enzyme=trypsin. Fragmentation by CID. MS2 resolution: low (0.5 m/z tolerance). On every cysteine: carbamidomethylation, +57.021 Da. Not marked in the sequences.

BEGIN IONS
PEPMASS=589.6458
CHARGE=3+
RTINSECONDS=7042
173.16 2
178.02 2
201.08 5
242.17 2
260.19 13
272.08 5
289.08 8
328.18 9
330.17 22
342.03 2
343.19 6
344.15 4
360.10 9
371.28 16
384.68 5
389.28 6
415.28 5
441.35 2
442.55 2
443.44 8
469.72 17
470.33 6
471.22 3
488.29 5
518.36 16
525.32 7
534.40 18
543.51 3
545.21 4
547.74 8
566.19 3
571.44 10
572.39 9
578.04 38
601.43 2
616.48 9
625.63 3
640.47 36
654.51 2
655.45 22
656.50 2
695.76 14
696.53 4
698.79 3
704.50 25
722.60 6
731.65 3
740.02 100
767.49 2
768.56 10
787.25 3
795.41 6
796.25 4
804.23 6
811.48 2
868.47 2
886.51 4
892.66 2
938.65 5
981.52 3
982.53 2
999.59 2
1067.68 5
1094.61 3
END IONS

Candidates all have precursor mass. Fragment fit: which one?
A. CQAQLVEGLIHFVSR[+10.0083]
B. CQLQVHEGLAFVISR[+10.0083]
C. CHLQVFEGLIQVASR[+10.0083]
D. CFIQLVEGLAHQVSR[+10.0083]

A = CQAQLVEGLIHFVSR[+10.0083].

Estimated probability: 0.99
Peak labels: 289.08 -> b2; 328.18 -> y5^2; 343.19 -> b3-NH3; 360.10 -> b3; 371.28 -> y3; 415.28 -> b7^2; 441.35 -> y7^2; 469.72 -> y8^2; 488.29 -> b4; 518.36 -> y4; 534.40 -> y9^2; 601.43 -> b5; 616.48 -> b11-H2O^2; 625.63 -> b11^2; 640.47 -> y11^2; 655.45 -> y5; 656.50 -> y5+i; 695.76 -> y12-H2O^2 or y12-NH3^2; 704.50 -> y12^2; 740.02 -> y13^2; 768.56 -> y6; 804.23 -> y14^2; 868.47 -> b8-H2O; 886.51 -> b8; 938.65 -> y8; 981.52 -> b9-H2O; 999.59 -> b9; 1067.68 -> y9; 1094.61 -> b10-H2O